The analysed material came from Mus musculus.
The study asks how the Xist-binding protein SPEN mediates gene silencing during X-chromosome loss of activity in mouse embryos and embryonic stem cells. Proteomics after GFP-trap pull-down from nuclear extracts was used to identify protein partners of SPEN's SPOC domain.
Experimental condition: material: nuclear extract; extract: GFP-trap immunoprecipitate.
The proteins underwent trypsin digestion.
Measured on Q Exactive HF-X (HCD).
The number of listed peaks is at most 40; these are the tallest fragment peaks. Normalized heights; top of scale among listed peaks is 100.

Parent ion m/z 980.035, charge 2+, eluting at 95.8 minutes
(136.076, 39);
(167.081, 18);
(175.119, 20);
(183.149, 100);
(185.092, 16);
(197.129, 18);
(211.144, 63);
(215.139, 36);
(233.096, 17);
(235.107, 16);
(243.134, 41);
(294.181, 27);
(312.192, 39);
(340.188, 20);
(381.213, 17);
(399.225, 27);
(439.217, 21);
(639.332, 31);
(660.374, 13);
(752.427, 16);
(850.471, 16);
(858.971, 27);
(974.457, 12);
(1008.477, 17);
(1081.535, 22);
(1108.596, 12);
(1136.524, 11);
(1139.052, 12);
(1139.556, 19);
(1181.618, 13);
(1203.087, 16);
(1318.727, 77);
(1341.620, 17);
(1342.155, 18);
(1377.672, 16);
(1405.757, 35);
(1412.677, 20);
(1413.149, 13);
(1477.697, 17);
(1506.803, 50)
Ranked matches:
  IEPITSPIENIISIYEK 0.99
Modified residues: none; Molecular formula: C90H147N19O29; Monoisotopic mass: 1958.0612 Da; Bond coverage: 9 of 16; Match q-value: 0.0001; From protein: Cytoskeleton-associated protein 2 (Ckap2, Q3V1H1); Protein's organism: Mus musculus; Residues the ladder does not order: I1-E2, P7-I8, E9-I11, S13-I14, Y15-K17
Interpreted peaks: {"internal PI-CO": 183.15, "y11": 1318.73, "internal PI": 211.14, "y13": 1506.80, "b2": 243.13, "a3": 312.19, "imm(Y)": 136.08, "a2": 215.14, "y12": 1405.76, "y5": 639.33, "y15^2": 858.97, "internal PITS": 399.23, "y3": 439.22, "b3": 340.19, "internal SP-H2O": 167.08, "internal SP": 185.09, "y6": 752.43, "y15-NH3^2": 850.47, "y9": 1108.60}